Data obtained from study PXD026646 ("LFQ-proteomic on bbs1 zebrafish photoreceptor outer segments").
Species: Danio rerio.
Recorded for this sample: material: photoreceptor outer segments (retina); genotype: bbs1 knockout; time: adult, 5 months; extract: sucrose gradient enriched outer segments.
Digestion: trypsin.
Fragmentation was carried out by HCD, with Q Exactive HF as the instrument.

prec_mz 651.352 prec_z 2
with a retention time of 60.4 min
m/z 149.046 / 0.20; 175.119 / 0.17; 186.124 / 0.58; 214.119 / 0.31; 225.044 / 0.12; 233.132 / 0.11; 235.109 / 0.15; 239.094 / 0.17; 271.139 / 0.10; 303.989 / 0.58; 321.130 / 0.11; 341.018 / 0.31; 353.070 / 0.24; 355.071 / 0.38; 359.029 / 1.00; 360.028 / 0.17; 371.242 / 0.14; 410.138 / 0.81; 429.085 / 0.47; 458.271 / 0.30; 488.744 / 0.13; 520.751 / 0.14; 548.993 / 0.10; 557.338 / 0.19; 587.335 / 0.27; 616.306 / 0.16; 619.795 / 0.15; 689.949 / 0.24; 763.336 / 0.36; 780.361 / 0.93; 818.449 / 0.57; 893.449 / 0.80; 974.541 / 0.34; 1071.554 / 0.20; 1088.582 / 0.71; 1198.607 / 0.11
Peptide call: NVNGVNFVSPVR (secure, 99%)
PTMs: none | Calculated monoisotopic mass: 1300.6888 Da | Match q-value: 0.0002 | Protein match: Dipeptidyl peptidase 1 (ctsc, Q6P2V1) | Protein positions: 232-243 | Organism: Danio rerio | Order not shown by the fragments: N1-V2, G4-V5, N6-F7, P10-V11
Peaks accounted for:
m/z 149.046 / 0.20 unassigned; 175.119 / 0.17 y1; 186.124 / 0.58 a2; 214.119 / 0.31 b2; 225.044 / 0.12 unassigned; 233.132 / 0.11 unassigned; 235.109 / 0.15 unassigned; 239.094 / 0.17 unassigned; 271.139 / 0.10 VNG internal; 303.989 / 0.58 unassigned; 321.130 / 0.11 unassigned; 341.018 / 0.31 unassigned; 353.070 / 0.24 unassigned; 355.071 / 0.38 unassigned; 359.029 / 1.00 unassigned; 360.028 / 0.17 unassigned; 371.242 / 0.14 y3; 410.138 / 0.81 unassigned; 429.085 / 0.47 unassigned; 458.271 / 0.30 y4; 488.744 / 0.13 unassigned; 520.751 / 0.14 unassigned; 548.993 / 0.10 unassigned; 557.338 / 0.19 y5; 587.335 / 0.27 unassigned; 616.306 / 0.16 unassigned; 619.795 / 0.15 unassigned; 689.949 / 0.24 unassigned; 763.336 / 0.36 unassigned; 780.361 / 0.93 unassigned; 818.449 / 0.57 y7; 893.449 / 0.80 unassigned; 974.541 / 0.34 y9; 1071.554 / 0.20 y10-NH3; 1088.582 / 0.71 y10; 1198.607 / 0.11 unassigned